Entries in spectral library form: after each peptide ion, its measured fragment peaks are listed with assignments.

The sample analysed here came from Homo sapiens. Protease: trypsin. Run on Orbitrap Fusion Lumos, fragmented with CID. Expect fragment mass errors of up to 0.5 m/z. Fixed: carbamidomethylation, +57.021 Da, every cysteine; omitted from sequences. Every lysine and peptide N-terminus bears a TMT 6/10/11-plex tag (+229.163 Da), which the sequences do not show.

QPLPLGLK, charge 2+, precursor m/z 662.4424
230.15	14	?
330.18	18	a1 or y4^2+
358.21	47	b1
376.26	21	y1
378.76	5	y5^2+
527.71	6	?
539.25	4	?
540.28	5	a3
546.39	12	y3
547.42	10	?
563.36	4	?
565.08	5	?
566.30	4	?
568.38	23	b3
584.52	5	?
593.59	5	?
613.56	6	?
634.50	4	?
640.85	15	?
641.56	8	?
644.33	10	?
645.87	4	?
650.69	13	?
651.73	6	?
653.65	21	precursor-18^2+
691.79	4	?
756.54	43	y5
757.42	4	y5 iso1
778.42	4	b5
869.52	5	y6
870.57	4	?
914.27	4	?
948.62	10	b7
966.68	100	y7
967.68	6	y7 iso1
1094.65	5	?
1165.82	9	?
1166.75	7	?
1168.81	7	?
1169.80	6	?
Confidence: 85%
Lower-ranked matches: QPLPLGIK 15%

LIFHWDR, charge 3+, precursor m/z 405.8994
120.12	4	F immonium
159.10	3	W immonium
175.13	13	y1
230.16	1	?
257.17	1	?
285.19	2	?
290.23	10	y2
307.24	36	y4^2+
343.27	7	b1
348.85	4	?
356.78	10	?
357.78	1	?
370.77	30	b4^2+
380.66	5	y5^2+
386.21	1	?
388.04	3	?
397.21	3	?
399.98	4	precursor-18^3+
428.35	1	?
437.29	2	?
439.11	1	?
449.86	1	?
455.52	1	?
456.37	36	b2
457.28	3	b2 iso1
459.22	1	?
463.89	4	b5^2+
476.27	100	y3
477.23	9	y3 iso1
521.37	23	b6^2+
529.59	3	?
530.41	9	?
575.40	3	a3
602.65	2	?
603.46	84	b3
604.39	11	b3 iso1
613.34	19	y4
614.31	2	y4 iso1
740.48	5	b4
760.38	2	y5
Confidence: 99%

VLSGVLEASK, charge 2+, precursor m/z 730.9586
230.18	36	?
329.28	35	b1
376.29	31	y1
442.33	33	b2
463.35	49	y2
529.35	28	b3
534.37	48	y3
586.36	33	b4
644.41	23	?
657.47	23	a5
663.50	47	y4
685.51	72	b5
694.50	28	?
699.07	33	?
700.14	23	?
708.99	44	?
709.79	59	?
713.11	41	?
714.54	45	?
715.69	37	?
718.75	26	?
722.00	100	precursor-18^2+
743.21	27	?
776.50	73	y5
798.48	42	b6
814.61	27	?
815.57	32	?
817.51	26	?
927.58	50	b7
932.64	44	y7
998.70	33	b8
1019.63	67	y8
1027.69	23	?
1132.77	83	y9
1231.76	30	?
1302.85	47	?
1303.82	49	?
1304.79	23	?
1305.80	23	?
1306.82	28	?
Confidence: 99%

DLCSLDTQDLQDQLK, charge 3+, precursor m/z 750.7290
376.32	45	y1
377.27	5	y1 iso1
489.41	33	y2
490.40	5	y2 iso1
518.07	4	?
573.11	3	?
573.98	3	?
602.50	6	?
617.43	8	y3
618.36	5	b3
630.65	6	?
639.25	4	b9^2+
639.93	7	?
659.13	3	?
696.18	12	b10^2+
732.51	12	y4
733.46	8	?
739.29	6	?
789.94	5	?
804.50	3	?
817.63	4	?
818.44	9	b5
819.46	5	b5 iso1
825.54	27	?
860.51	6	y5
861.55	4	y5 iso1
872.96	4	?
882.08	45	?
929.44	5	?
933.51	5	b6
934.51	4	?
937.93	8	b14^2+
938.58	100	?
1034.53	3	b7
1146.64	7	?
1162.54	3	b8
1163.65	4	?
1277.55	3	b9
1278.62	4	?
1391.67	4	?
Confidence: 99%

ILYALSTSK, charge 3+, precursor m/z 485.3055
288.29	1	?
308.28	2	?
326.31	1	?
376.33	6	y1
402.33	4	b5^2+
436.86	4	b6-18^2+
445.90	5	b6^2+
463.36	9	y2
464.58	2	?
467.38	2	?
473.40	100	?
479.31	1	?
496.35	1	?
530.87	10	b8-18^2+
539.91	4	b8^2+
564.41	3	y3
583.78	3	?
651.35	1	y4
690.47	4	b4
803.55	3	b5
872.54	1	?
Confidence: 99%